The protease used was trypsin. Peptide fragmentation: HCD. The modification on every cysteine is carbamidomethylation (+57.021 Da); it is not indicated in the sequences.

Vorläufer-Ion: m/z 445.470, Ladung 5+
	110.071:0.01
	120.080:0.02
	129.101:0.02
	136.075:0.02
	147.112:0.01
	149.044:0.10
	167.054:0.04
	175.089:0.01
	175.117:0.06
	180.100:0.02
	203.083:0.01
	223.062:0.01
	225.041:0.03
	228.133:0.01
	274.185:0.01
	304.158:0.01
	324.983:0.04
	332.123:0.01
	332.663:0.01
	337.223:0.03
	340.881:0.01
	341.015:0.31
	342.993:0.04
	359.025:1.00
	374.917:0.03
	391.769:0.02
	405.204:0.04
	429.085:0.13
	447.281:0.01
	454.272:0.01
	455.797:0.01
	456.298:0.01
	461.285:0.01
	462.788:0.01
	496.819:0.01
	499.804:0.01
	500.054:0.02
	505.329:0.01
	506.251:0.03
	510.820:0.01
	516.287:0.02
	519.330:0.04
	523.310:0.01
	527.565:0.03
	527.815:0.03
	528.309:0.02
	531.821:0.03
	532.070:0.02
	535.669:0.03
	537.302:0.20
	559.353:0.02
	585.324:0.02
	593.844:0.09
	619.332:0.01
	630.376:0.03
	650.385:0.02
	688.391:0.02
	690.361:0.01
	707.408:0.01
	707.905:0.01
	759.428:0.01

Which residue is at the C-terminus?
Residue: arginine (R).

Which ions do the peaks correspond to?
175.117  y1 +R
304.158  y2 +E
405.204  y3 +T
506.251  y4 +T
619.332  y5 +L
537.302  y9^2
593.844  y10^2 +I
650.385  y11^2 +L
707.408  y12^2 +N
228.133  b2 +VQ
462.788  b8^2
519.330  b9^2 +L
535.669  b14^3
585.324  y10-NH3^2
454.272  b8-NH3^2
510.820  b9-NH3^2
707.905  y12^2+i

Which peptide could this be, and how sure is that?
- VQKRGKINLIGRLQLTTER 99%

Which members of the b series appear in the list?
b2, b8, b9 and b14.